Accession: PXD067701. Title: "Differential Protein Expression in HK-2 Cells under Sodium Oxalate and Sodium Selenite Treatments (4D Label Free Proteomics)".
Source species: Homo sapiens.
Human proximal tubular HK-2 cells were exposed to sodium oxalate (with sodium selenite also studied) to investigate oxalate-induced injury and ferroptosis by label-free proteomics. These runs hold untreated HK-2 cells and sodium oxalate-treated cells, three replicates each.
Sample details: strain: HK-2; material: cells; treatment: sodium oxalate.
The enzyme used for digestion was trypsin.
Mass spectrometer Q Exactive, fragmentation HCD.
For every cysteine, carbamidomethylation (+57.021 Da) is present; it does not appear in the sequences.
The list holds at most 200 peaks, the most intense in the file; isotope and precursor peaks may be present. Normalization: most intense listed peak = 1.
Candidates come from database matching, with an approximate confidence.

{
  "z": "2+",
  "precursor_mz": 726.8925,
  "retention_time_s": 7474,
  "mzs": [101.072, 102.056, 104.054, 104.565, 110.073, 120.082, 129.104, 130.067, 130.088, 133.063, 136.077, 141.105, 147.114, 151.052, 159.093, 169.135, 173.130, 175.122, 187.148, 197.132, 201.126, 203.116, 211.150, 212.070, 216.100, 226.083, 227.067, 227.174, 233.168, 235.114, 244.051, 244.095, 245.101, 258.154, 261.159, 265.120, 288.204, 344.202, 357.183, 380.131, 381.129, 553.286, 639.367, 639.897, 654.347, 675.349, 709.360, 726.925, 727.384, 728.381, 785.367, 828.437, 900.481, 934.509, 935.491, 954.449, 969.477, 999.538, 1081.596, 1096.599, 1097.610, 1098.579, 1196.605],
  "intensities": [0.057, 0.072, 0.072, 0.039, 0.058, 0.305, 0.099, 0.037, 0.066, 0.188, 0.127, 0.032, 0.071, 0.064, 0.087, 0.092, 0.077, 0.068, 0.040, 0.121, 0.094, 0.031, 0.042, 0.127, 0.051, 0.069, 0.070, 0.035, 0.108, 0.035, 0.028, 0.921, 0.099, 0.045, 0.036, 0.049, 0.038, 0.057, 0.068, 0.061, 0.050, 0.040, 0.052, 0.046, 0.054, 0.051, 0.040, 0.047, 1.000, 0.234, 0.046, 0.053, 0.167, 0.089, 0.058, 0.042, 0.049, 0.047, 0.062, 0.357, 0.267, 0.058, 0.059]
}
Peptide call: DQIPVFVTMFQK (confidence 0.85)
Mods: none | Formula: C68H105N15O18S | Theoretical neutral mass: 1451.7483 Da | Explained intensity: 46% | Bond coverage: 5 of 11 | Protein match: Transmembrane glycoprotein NMB (GPNMB, Q14956) | Cleavage: one end was not made by the enzyme | Order taken from the database: D1-Q2, V5-T8, M9-Q11
Peak labels:
101.072 → Q immonium
104.054 → M immonium
120.082 → F immonium
129.104 → y1-H2O
130.088 → y1-NH3
147.114 → y1
169.135 → int. PV-CO
173.130 → int. VT-CO
197.132 → int. PV
201.126 → int. VT
216.100 → a2
226.083 → b2-H2O
227.067 → b2-NH3
244.095 → b2
245.101 → b2 isotope
344.202 → int. PVF
357.183 → b3
553.286 → y4
999.538 → y8
1096.599 → y9
1097.610 → y9 isotope